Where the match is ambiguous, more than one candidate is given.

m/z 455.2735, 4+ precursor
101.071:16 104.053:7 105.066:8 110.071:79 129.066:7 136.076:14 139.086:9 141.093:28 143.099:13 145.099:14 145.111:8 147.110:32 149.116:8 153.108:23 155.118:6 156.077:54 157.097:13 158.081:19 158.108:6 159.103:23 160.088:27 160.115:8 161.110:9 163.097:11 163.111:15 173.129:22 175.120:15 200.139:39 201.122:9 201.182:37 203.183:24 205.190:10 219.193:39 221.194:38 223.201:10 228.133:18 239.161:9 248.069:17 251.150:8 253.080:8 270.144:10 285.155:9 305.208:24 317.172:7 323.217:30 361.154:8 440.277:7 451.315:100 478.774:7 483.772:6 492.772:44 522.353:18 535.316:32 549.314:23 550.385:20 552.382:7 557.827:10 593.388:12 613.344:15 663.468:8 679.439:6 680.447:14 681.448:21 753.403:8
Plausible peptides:
  HLK(itraq8)EDGIQAAK(itraq8) | 99%
Chemical formula: C66[13C]14H136N22[15N]2O23 | Mass error: +1.6 ppm | Backbone bonds with an ion: 6 of 10 | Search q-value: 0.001 | Order not shown by the fragments: H1-L2, K3-G6
Marked peaks:
* 451.32 = y1
* 110.07 = immonium H
* 492.77 = b6++
* 549.31 = b7++
* 522.35 = y2
* 101.07 = immonium Q
* 613.34 = b8++
* 593.39 = y3
* 251.15 = b2
* 483.77 = b6-H2O++

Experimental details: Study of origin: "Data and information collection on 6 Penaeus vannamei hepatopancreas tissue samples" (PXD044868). Source species: Penaeus vannamei. The protease used was trypsin. MS instrument: Q Exactive HF.